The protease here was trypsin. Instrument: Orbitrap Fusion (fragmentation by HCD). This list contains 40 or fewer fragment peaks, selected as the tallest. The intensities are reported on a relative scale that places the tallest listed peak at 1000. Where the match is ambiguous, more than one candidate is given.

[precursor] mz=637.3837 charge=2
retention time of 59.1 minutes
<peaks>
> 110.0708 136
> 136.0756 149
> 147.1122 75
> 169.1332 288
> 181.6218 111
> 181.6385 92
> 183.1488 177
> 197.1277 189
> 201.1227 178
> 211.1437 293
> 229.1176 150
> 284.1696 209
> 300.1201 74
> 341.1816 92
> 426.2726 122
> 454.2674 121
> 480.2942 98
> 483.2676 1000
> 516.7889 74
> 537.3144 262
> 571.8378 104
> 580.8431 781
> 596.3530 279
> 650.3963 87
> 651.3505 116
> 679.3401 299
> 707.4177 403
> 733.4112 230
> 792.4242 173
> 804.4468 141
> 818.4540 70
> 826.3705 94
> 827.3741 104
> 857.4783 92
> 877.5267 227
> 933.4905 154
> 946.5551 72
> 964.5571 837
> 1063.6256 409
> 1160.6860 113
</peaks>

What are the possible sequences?
IPVSGIGIGPVHK
Assignment confidence: confident, 99%

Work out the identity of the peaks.
- 110.0708: immonium H
- 147.1122: y1
- 169.1332: int(PV-CO)
- 183.1488: a2
- 197.1277: int(PV)
- 211.1437: b2
- 284.1696: y2
- 341.1816: int(PVSG)
- 426.2726: a5
- 454.2674: b5
- 480.2942: y4
- 537.3144: y5
- 571.8378: y12-H2O 2+
- 580.8431: y12 2+
- 650.3963: y6
- 707.4177: y7
- 877.5267: y9
- 946.5551: y10-H2O
- 964.5571: y10
- 1063.6256: y11
- 1160.6860: y12
Probable second peptide in the scan: DLLEAHIPPGGR [z=2] - b2 229.1176, y5 483.2676, y6 596.3530, b6 679.3401, y7 733.4112, b7 792.4242, y8 804.4468, y9 933.4905